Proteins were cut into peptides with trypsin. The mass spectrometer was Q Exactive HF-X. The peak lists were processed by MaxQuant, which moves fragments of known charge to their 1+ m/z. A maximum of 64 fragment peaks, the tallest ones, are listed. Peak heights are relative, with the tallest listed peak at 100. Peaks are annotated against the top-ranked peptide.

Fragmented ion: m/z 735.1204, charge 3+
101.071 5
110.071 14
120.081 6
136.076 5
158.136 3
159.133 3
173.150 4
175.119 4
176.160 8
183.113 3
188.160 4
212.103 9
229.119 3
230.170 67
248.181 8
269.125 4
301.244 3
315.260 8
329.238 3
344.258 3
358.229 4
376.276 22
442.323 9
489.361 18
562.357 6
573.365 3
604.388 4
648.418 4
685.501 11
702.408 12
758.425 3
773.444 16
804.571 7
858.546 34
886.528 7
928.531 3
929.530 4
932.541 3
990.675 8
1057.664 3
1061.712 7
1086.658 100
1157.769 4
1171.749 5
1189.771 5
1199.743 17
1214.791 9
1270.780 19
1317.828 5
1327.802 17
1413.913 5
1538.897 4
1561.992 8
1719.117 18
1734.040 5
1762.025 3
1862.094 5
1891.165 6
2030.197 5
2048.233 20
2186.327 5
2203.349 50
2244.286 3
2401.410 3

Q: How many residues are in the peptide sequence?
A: The peptide is 14 residues long.

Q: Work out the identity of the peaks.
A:
376.28,y1 +K(tmt)
804.57,y3 +AK(tmt)
990.68,y5 +SV
1061.71,y6 +A
1189.77,y7 +Q
1317.83,y8 +Q
1762.03,y12
442.32,b2 +(tmt)-IV
573.37,b3 +M
702.41,b4 +E
773.44,b5 +A
886.53,b6 +I
1171.75,y7-H2O
315.26,a1
2203.35,parent
101.07,immonium Q
230.17,whole tag

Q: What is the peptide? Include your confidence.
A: (tmt)-IVMEAIQQASVAK(tmt)K(tmt)
Match confidence: 99%

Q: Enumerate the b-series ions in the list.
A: b2, b3, b4, b5 and b6.

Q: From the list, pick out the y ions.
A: y1, y3, y5, y6, y7, y8 and y12.

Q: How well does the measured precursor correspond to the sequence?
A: Calculation gives m/z 735.1199, hence an error of +0.7 ppm.

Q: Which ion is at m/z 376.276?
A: The peak at m/z 376.276 comes from y1, that is, the last residue (K), charge 1+.